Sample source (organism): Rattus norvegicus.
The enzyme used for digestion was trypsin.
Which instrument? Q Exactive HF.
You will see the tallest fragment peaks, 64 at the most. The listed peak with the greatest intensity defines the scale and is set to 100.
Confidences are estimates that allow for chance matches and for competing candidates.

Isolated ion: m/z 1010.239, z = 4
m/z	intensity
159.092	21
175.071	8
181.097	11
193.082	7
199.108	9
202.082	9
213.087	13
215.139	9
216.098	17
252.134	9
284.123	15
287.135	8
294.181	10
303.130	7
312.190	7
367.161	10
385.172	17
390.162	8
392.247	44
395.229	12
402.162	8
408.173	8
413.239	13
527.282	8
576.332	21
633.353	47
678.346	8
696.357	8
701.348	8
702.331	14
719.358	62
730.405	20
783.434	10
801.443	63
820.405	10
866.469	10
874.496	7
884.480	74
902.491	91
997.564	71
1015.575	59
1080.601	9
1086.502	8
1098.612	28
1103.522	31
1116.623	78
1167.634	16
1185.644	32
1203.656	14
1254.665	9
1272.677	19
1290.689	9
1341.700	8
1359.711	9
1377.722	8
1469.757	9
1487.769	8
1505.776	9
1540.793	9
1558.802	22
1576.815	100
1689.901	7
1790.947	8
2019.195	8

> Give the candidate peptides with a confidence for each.
(tmtpro)-SPSGPATLTSSSQALTETQTGQDWQAPDATPTLTNSS (confidence 0.99)

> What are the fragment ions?
imm. W (159.092) | y(2)-H2O (175.071) | int. TP-H2O (181.097) | y(2) (193.082) | int. TP (199.108) | int. NS (202.082) | int. PD (213.087) | int. TL (215.139) | int. SQ (216.098) | int. APD (284.123) | int. SQA (287.135) | int. PTL-H2O (294.181) | int. SSQ (303.130) | int. PTL (312.190) | int. PDAT (385.172) | y(4)-H2O (390.162) | b(1) (392.247) | int. TGQD (402.162) | y(4) (408.173) | int. TPTL (413.239) | int. PTLTN (527.282) | b(3) (576.332) | b(4) (633.353) | y(7)-H2O (701.348) | y(7)-NH3 (702.331) | y(7) (719.358) | b(5) (730.405) | b(6)-H2O (783.434) | b(6) (801.443) | y(8) (820.405) | a(7) (874.496) | b(7)-H2O (884.480) | b(7) (902.491) | b(8)-H2O (997.564) | b(8) (1015.575) | y(11)-NH3 (1086.502) | b(9)-H2O (1098.612) | y(11) (1103.522) | b(9) (1116.623) | b(10)-H2O (1185.644) | b(10) (1203.656) | b(11)-H2O (1272.677) | b(11) (1290.689) | b(12)-H2O (1359.711) | b(12) (1377.722) | b(13)-H2O (1487.769) | b(13) (1505.776) | b(14)-H2O (1558.802) | b(14) (1576.815) | b(15) (1689.901) | b(16) (1790.947)